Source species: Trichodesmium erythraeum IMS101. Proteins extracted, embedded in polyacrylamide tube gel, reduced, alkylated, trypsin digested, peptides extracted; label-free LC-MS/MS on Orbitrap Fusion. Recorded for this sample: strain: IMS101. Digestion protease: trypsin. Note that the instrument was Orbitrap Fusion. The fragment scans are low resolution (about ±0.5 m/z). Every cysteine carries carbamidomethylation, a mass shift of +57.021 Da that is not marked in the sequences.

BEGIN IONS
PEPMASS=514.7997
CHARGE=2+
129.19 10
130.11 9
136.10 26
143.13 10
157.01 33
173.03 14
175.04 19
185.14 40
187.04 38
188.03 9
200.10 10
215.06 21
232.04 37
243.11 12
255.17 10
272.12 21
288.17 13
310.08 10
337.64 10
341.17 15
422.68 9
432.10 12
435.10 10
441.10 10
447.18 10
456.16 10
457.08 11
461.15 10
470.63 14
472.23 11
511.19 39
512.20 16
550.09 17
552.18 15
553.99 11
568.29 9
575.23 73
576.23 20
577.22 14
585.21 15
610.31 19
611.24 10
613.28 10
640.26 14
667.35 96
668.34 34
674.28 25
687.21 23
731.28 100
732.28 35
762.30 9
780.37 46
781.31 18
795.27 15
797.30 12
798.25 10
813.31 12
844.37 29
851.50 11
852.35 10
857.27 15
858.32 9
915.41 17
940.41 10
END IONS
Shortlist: {"LAIGVGM(+15.99)VPR": 0.99}
PTMs: oxidation on M7
Cleavages seen: 8 of 9
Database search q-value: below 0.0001
Identified fragments: a2+ (157.01) | y1+ (175.04) | b2+ (185.14) | y2+ (272.12) | y5++ (288.17) | y6++ (337.64) | y8++ (422.68) | b6+ (511.19) | b6+ iso1 (512.20) | y5+ (575.23) | y5+ iso1 (576.23) | b7-H2O+ (640.26) | y6+ (674.28) | y7+ (731.28) | y7+ iso1 (732.28) | y8+ (844.37) | y9+ (915.41)